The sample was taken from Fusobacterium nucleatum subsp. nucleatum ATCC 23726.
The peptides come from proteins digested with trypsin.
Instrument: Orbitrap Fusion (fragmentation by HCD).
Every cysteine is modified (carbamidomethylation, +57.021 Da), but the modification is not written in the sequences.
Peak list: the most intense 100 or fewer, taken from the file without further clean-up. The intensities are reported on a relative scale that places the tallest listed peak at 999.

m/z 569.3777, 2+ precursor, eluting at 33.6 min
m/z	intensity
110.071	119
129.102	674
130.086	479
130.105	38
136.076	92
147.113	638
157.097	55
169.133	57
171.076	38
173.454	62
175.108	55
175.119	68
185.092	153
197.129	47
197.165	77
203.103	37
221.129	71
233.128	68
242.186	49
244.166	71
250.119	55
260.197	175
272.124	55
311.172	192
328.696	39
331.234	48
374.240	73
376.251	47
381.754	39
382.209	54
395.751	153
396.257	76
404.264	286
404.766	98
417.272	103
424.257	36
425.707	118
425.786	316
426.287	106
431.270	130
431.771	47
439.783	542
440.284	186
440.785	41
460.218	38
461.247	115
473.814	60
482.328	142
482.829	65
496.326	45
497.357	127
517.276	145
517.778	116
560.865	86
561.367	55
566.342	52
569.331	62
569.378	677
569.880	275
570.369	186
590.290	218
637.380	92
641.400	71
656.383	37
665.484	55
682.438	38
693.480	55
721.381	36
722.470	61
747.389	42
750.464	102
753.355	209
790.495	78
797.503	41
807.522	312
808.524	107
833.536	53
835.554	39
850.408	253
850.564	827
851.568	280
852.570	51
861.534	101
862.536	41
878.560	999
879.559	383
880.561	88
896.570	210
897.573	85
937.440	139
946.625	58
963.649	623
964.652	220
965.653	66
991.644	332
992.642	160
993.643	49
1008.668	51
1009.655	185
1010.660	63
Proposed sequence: KIVRPVNAIK, probability 0.99
PTMs: none
Elemental formula: C52H96N16O12
Share of listed intensity explained: 71%
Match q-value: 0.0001
Species: Fusobacterium nucleatum
Peak labels: 129.102 = y1-H2O | 130.086 = y1-NH3 | 130.105 = y1-H2O 13C | 147.113 = y1 | 169.133 = int(PV-CO) | 197.129 = int(PV) | 242.186 = b2 | 260.197 = y2 | 311.172 = int(PVN) | 331.234 = y3 | 382.209 = int(PVNA) | 395.751 = b7-NH3++ | 404.264 = b7++ | 404.766 = b7++ 13C | 431.270 = b8-NH3++ | 431.771 = b8-NH3++ 13C | 439.783 = b8++ | 440.284 = b8++ 13C | 440.785 = b8++ 13C2 | 496.326 = b9++ | 497.357 = b4 | 560.865 = p-NH3++ | 561.367 = p-NH3++ 13C | 569.378 = p++ | 569.880 = p++ 13C | 641.400 = y6 | 665.484 = a6 | 693.480 = b6 | 790.495 = b7-NH3 | 797.503 = y7 | 807.522 = b7 | 808.524 = b7 13C | 850.564 = a8 | 851.568 = a8 13C | 852.570 = a8 13C2 | 861.534 = b8-NH3 | 862.536 = b8-NH3 13C | 878.560 = b8 | 879.559 = b8 13C | 880.561 = b8 13C2 | 896.570 = y8 | 897.573 = y8 13C | 963.649 = a9 | 964.652 = a9 13C | 965.653 = a9 13C2 | 991.644 = b9 | 992.642 = b9 13C | 993.643 = b9 13C2 | 1009.655 = y9 | 1010.660 = y9 13C
Probably mixed in: TTSPYEATNR, 2+, precursor 570.27. Ions: 175.119 = y1 | 203.103 = b2 | 461.247 = y4 | 590.290 = y5 | 753.355 = y6 | 850.408 = y7 | 937.440 = y8